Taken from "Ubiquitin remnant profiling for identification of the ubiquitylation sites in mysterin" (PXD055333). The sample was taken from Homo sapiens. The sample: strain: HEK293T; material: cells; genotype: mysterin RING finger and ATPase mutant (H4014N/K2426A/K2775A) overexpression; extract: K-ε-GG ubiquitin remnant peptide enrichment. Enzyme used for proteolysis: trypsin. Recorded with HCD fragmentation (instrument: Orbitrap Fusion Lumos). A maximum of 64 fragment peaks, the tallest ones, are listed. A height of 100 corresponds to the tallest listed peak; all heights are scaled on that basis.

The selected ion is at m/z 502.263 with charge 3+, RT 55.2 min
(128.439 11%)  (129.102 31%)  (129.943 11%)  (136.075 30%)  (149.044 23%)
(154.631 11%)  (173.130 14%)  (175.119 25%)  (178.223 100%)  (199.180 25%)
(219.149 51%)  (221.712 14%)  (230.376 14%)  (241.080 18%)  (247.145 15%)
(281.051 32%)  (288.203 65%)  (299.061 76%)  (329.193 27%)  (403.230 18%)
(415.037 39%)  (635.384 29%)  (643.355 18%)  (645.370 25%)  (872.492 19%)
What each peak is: [(175.119, "y1 +R"), (288.203, "y2 +L"), (403.230, "y3 +D"), (645.370, "y4 +K[+114.0429]"), (872.492, "y6 +NL"), (247.145, "b2 +FV"), (219.149, "a2")]
Top candidate: FVEEQNLK[+114.0429]DLR, 99%
Mods: a diglycine remnant of ubiquitin on K8 | Intensity explained: 30% | Bond coverage: 6 of 10 | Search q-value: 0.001 | Species: Homo sapiens | Precursor neutral mass: 1503.767 Da | Order not fixed by the main ion series: F1-V2, E3-Q5, N6-L7